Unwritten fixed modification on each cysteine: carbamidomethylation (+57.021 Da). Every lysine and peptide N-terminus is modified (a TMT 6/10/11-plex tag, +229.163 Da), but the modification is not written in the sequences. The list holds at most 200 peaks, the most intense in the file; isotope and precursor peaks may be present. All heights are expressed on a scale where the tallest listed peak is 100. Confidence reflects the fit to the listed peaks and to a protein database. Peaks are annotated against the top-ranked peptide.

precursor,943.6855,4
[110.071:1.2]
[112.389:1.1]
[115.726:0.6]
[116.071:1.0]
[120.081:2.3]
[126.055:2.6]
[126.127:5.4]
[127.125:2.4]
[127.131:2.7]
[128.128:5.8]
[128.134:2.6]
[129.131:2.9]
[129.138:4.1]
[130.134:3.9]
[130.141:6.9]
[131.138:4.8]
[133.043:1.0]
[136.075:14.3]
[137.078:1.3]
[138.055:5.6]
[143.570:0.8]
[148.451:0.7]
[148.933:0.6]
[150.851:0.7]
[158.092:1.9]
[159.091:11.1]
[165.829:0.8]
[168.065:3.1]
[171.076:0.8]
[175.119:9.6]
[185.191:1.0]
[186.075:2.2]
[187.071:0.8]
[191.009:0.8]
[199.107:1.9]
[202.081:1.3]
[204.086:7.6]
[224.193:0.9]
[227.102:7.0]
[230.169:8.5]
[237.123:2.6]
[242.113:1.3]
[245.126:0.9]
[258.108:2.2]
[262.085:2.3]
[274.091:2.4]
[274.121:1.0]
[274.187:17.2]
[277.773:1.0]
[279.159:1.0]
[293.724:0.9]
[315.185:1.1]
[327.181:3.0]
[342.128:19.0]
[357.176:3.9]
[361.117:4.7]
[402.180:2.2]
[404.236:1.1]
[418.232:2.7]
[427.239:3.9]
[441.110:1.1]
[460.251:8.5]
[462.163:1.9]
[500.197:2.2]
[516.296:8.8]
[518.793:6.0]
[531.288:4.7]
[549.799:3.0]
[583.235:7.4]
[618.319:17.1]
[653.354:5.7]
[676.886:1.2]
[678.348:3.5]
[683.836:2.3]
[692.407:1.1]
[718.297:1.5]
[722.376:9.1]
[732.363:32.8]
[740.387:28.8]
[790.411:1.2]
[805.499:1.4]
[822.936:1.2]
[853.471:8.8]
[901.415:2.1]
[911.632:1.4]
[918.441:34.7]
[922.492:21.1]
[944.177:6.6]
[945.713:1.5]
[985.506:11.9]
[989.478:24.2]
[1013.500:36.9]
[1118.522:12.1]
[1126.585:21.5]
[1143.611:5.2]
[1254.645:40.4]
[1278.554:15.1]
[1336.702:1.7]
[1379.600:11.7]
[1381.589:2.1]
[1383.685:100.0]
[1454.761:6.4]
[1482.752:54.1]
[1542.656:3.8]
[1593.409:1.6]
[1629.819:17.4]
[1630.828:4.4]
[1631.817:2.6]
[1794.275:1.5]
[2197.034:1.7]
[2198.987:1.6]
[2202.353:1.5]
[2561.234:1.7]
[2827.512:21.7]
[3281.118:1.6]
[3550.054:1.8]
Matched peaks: 1383.685: b10, 1482.752: b11, 1254.645: b9, 1013.500: b7, 918.441: y8, 732.363: y7, 740.387: b5, 989.478: y9, 1126.585: b8, 342.128: int. PED, 1629.819: b12, 274.187: y2, 618.319: y6, 1278.554: y11, 136.075: imm. Y, 1118.522: y10, 985.506: a7, 1379.600: y12, 159.091: imm. W, 175.119: y1, 722.376: b5-H2O, 853.471: b6, 516.296: b3, 230.169: cleaved tag, 460.251: y4, 227.102: int. PE, 130.141: reporter ion, 1454.761: a11, 128.128: reporter ion, 653.354: b4, 126.127: reporter ion, 131.138: reporter ion, 361.117: int. CEA, 531.288: y5, 1630.828: b12 M+1, 129.138: reporter ion, 130.134: reporter ion, 427.239: b6^2+, 357.176: int. QEV, 1542.656: y13, 327.181: b4^2+, 129.131: reporter ion, 127.131: reporter ion, 418.232: b6-H2O^2+, 128.134: reporter ion, 127.125: reporter ion, 262.085: int. TC, 683.836: b10-NH3^2+, 120.081: imm. F, 402.180: int. CIQ, 258.108: int. QE, 500.197: int. PEDTG, 901.415: y8-NH3, 462.163: int. TCEA, 199.107: int. PE-CO, 158.092: y1-NH3, 202.081: int. NS, 137.078: imm. Y M+1, 110.071: imm. H, 133.043: imm. C(cam), 274.121: int. LC, 245.126: int. FP, 187.071: int. GE
Sequence: GTQHSLCIQEVFPEDTGTYTCEAWNSAGEVR
Probability correct: 99%
Modifications: only the fixed ones | Chemical formula: C158[13C]4H244N43[15N]O56S2 | Error: -0.4 ppm | Explained intensity: 82% | Bonds covered: 22 of 30 | Source protein: Myosin light chain kinase, smooth muscle (MYLK, Q15746) | Residues: 675-705 | Protein's organism: Homo sapiens | Precursor neutral mass: 3770.713 Da | Residues whose order the peaks leave open: G1-Q3, P13-T18, G28-E29

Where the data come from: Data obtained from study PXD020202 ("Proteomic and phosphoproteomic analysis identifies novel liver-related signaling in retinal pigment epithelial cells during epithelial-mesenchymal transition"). Sample from Homo sapiens. The proteins underwent trypsin digestion. Data acquired on Q Exactive. Processing: isotope clusters collapsed and converted to charge 1; other peaks left as measured.